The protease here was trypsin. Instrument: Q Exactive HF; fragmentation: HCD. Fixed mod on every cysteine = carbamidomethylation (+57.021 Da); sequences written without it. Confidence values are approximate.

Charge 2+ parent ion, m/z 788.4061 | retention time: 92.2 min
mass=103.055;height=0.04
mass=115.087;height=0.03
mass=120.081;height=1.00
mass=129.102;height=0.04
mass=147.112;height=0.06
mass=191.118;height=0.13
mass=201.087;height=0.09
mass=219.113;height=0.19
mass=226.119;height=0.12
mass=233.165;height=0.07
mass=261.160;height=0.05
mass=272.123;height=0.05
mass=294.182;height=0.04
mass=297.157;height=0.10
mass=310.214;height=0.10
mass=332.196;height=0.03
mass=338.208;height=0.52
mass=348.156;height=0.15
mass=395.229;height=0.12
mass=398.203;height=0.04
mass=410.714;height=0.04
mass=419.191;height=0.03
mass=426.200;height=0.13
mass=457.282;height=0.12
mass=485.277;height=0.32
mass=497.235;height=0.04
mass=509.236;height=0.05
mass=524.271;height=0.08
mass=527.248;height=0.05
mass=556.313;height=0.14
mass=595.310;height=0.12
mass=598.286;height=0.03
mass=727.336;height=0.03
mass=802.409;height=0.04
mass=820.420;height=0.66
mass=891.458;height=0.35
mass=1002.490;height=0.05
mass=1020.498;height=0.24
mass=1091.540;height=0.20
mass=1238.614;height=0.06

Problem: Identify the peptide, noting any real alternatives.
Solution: [Gln->pyro-Glu]-QIIFAEAPQAETFK
Probability: 99%

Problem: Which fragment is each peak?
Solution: 120.081 [F immonium] | 129.102 [y1-H2O] | 147.112 [y1] | 191.118 [int FA-CO] | 201.087 [int AE] | 219.113 [int FA] | 226.119 [int PQ] | 233.165 [int IF-CO] | 261.160 [int IF] | 272.123 [int AEA] | 294.182 [y2] | 297.157 [int APQ] | 310.214 [a3] | 332.196 [int IFA] | 338.208 [b3] | 348.156 [int FAE] | 395.229 [y3] | 410.714 [y7++] | 419.191 [int FAEA] | 426.200 [int EAPQ] | 457.282 [a4] | 485.277 [b4] | 524.271 [y4] | 527.248 [int PQAET] | 556.313 [b5] | 595.310 [y5] | 802.409 [y7-H2O] | 820.420 [y7] | 891.458 [y8] | 1002.490 [y9-H2O] | 1020.498 [y9] | 1091.540 [y10] | 1238.614 [y11]

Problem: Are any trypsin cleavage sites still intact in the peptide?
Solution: Zero missed sites.